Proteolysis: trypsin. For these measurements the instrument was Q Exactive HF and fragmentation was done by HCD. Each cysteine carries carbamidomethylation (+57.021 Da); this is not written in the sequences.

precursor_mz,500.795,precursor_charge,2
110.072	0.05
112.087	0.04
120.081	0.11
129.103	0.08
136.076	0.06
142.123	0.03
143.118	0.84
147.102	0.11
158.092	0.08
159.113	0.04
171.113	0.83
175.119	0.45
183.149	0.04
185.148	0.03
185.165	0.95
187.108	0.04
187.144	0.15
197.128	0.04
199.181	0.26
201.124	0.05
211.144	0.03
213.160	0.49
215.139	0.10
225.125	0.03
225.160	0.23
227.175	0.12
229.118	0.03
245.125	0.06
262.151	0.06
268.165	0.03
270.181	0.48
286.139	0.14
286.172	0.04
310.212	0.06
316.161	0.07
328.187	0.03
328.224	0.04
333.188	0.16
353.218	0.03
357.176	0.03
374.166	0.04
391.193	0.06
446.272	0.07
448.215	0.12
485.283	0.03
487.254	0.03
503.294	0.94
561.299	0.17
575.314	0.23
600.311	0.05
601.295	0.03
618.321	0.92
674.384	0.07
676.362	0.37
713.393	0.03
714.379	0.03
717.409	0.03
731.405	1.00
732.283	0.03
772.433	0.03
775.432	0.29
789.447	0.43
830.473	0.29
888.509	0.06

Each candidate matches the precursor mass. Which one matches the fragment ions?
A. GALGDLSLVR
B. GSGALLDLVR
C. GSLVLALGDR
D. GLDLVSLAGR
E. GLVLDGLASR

E fits best. Count the b and y ions that match: 1 for A, 1 for B, 1 for C, 5 for D and 10 for E.

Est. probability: 99%
Annotation:
| m/z | ion |
|---|---|
| 175.119 | y1 |
| 262.151 | y2 |
| 333.188 | y3 |
| 446.272 | y4 |
| 503.294 | y5 |
| 618.321 | y6 |
| 731.405 | y7 |
| 830.473 | y8 |
| 171.113 | b2 |
| 270.181 | b3 |
| 158.092 | y1-NH3 |
| 245.125 | y2-NH3 |
| 316.161 | y3-NH3 |
| 485.283 | y5-H2O |
| 600.311 | y6-H2O |
| 601.295 | y6-NH3 |
| 713.393 | y7-H2O |
| 714.379 | y7-NH3 |
| 143.118 | a2 |
| 185.165 | internal LV-CO |
| 201.124 | internal LD-CO |
| 213.160 | internal LV |
| 229.118 | internal LD |
| 286.139 | internal LDG |
| 328.187 | internal VLD |
| 357.176 | internal DGLA |
| 112.087 | Imm-R-NH3 |
Probably mixed in: LLTLLSGER [z=2] - b2 227.175, b3 328.224, y4 448.215, y5 561.299, y6 674.384, y7 775.432, y8 888.509